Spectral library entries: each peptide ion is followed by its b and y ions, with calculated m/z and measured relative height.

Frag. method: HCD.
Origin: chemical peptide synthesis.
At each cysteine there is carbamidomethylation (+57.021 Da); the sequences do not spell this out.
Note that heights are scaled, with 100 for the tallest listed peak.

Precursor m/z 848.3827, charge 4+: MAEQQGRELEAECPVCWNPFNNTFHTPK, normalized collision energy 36
147.113 42 y1
203.085 65 b2
244.166 87 y2
332.127 41 b3
345.213 29 y3
465.709 19 b8^2
482.272 18 y4
586.772 14 b10^2
601.801 20 y10^2
622.290 15 b11^2
730.388 13 y6
801.367 12 b7
844.431 28 y7
930.410 53 b8
958.474 48 y8
1043.494 30 b9
1172.536 45 b10
1202.595 100 y10
1243.574 21 b11
1316.638 24 y11
1372.616 49 b12
1373.629 35 y22^2
1532.647 12 b13

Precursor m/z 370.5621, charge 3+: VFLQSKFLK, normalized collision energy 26
147.113 27 y1
247.144 13 b2
260.197 9 y2
375.729 22 y6^2
407.265 16 y3
432.271 93 y7^2
505.805 96 y8^2
535.360 9 y4
622.392 92 y5
750.451 100 y6
863.535 21 y7

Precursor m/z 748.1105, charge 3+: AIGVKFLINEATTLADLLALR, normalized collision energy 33
175.119 22 y1
185.128 25 b2
242.150 7 b3
288.203 9 y2
341.218 12 b4
359.240 22 y3
469.313 8 b5
472.324 18 y4
543.321 28 b10^2
543.830 18 y10^2
578.840 16 b11^2
585.408 24 y5
616.382 7 b6
629.364 8 b12^2
700.435 46 y6
729.466 14 b7
736.430 9 b14^2
771.472 100 y7
842.550 23 b8
884.556 40 y8
956.593 10 b9
985.604 32 y9
1085.635 7 b10
1086.652 35 y10
1156.672 9 b11
1157.689 11 y11

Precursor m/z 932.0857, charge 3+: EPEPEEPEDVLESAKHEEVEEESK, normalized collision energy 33
147.113 13 y1
227.103 72 b2
234.145 17 y2
356.145 64 b3
363.187 12 y3
492.230 14 y4
621.273 13 y5
929.439 13 y16^2
1042.487 100 y18^2
1107.008 17 y19^2
1115.485 23 y9
1171.530 12 y20^2
1220.056 22 y21^2
1401.649 17 y12

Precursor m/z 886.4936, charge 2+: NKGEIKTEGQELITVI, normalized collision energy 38
132.102 16 y1
231.170 41 y2
243.145 78 b2
300.167 31 b3
332.218 7 y3
429.209 88 b4
479.254 8 b9^2
542.293 100 b5
543.283 25 b10^2
607.804 78 b11^2
664.346 42 b12^2
670.388 41 b6
771.436 25 b7
900.479 33 b8
957.500 14 b9
1085.559 58 b10
1214.601 47 b11
1327.685 34 b12

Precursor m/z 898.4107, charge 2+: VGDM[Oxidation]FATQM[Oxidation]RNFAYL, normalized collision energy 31
132.102 5 y1
157.097 11 b2
272.124 72 b3
295.165 100 y2
366.202 5 y3
419.159 59 b4
513.271 2 y4
566.228 28 b5
585.258 5 b10^2
637.265 23 b6
642.279 44 b11^2
715.813 46 b12^2
738.313 8 b7
751.332 27 b13^2
783.415 28 y6
930.450 21 y7
1058.509 21 y8
1159.556 45 y9
1169.508 4 b10
1230.594 36 y10
1283.551 5 b11
1377.662 15 y11
1430.619 4 b12
1501.656 8 b13

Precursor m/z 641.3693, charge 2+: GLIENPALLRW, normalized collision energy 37
171.113 12 b2
205.097 10 y1
284.197 11 b3
361.198 10 y2
378.232 7 y6^2
413.239 3 b4
474.282 9 y3
587.366 11 y4
658.404 11 y5
755.456 100 y6
869.499 47 y7
998.542 48 y8
1111.626 11 y9

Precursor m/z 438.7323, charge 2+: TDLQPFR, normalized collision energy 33
175.119 27 y1
217.082 38 b2
322.187 5 y2
330.166 6 b3
419.240 100 y3
547.299 29 y4
660.383 46 y5
775.410 14 y6

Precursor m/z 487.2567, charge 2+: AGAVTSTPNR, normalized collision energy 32
129.066 10 b2
175.119 5 y1
200.103 41 b3
299.171 5 b4
386.215 15 y3
387.709 1 y7^2
400.219 3 b5
487.262 13 y4
574.294 42 y5
675.342 100 y6
685.352 1 b8
774.410 16 y7
845.448 1 y8
902.469 1 y9

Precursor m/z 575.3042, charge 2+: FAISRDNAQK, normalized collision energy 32
147.113 80 y1
219.113 73 b2
275.171 18 y2
332.197 5 b3
346.208 12 y3
402.704 11 b7^2
438.222 7 b8^2
460.251 23 y4
466.251 50 y8^2
501.770 42 y9^2
690.357 43 b6
731.379 6 y6
804.400 30 b7
818.411 49 y7
875.437 81 b8
931.496 50 y8
1002.533 21 y9
1003.496 100 b9

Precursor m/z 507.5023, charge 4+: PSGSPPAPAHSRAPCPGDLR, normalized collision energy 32
175.119 14 y1
185.092 18 b2
242.114 7 b3
288.203 100 y2
329.146 11 b4
422.544 14 y11^3
426.198 38 b5
478.574 37 y13^3
502.253 11 y14^3
534.604 8 y15^3
557.304 10 y5
564.783 16 y10^2
566.955 86 y16^3
594.288 24 b7
633.312 32 y11^2
668.831 18 y12^2
717.357 91 y13^2
752.875 14 y14^2
801.402 60 y15^2
814.388 12 y7
849.928 10 y16^2